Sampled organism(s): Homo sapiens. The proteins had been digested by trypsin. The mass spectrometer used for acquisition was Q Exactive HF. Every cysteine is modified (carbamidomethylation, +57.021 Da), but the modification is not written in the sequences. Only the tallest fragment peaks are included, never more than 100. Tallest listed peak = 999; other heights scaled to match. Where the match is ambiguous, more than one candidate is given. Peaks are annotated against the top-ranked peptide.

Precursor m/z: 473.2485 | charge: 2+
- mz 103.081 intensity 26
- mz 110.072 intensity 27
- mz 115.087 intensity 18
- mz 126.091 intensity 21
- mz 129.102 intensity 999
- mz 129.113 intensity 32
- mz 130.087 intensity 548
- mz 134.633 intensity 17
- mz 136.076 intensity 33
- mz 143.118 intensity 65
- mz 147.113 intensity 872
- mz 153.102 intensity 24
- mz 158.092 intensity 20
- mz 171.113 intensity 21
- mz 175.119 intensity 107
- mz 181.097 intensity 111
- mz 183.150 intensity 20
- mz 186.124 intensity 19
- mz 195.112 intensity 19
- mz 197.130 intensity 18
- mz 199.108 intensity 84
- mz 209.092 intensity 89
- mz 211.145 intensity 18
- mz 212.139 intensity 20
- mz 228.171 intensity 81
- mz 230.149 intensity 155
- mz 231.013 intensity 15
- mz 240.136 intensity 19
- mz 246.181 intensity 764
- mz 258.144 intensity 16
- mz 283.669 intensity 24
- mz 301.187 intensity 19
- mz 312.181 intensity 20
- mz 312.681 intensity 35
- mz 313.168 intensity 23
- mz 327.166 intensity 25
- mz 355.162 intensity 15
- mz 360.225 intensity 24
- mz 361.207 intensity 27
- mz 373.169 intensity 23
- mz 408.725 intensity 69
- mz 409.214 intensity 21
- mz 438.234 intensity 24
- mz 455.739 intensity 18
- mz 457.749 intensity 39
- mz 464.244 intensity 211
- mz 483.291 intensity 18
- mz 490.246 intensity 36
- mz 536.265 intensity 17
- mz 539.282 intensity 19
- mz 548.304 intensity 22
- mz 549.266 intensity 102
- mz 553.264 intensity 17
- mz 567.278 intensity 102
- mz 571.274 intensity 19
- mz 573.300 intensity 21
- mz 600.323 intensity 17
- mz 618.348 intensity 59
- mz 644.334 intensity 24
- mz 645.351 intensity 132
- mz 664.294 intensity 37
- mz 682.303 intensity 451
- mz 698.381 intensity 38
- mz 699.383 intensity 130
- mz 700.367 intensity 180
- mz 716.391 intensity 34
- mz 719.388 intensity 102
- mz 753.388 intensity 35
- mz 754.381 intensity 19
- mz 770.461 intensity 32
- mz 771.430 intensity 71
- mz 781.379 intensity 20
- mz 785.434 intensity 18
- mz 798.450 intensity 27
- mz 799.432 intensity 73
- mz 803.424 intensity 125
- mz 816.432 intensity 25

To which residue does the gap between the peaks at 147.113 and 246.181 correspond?
Spacing 99.068 -> valine (V), residue mass 99.068.

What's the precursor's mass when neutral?
944.482 Da, obtained as 2 × (m/z − 1.00728).

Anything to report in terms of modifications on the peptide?
No, none.

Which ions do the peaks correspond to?
  147.113 y1
  246.181 y2
  361.207 y3
  490.246 y4
  618.348 y5
  719.388 y6
  816.432 y7
  408.725 y7^2
  129.102 y1-H2O
  130.087 y1-NH3
  228.171 y2-H2O
  798.450 y7-H2O
  799.432 y7-NH3
  209.092 b2-H2O
  438.234 b4-H2O
  567.278 b5-H2O
  682.303 b6-H2O
  781.379 b7-H2O
  199.108 a2
  464.244 parent-H2O^2
  212.139 internal-TK-H2O
  230.149 internal-TK
  240.136 internal-KE-H2O
  258.144 internal-KE
  355.162 internal-KED-H2O
  373.169 internal-KED
  571.274 internal-PTKED

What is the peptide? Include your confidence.
EPTKEDVK
Reliability: 99%

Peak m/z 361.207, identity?
m/z 361.207 = y3; the last 3 residues (DVK), charge 1+.

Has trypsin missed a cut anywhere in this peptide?
1 missed, following K4.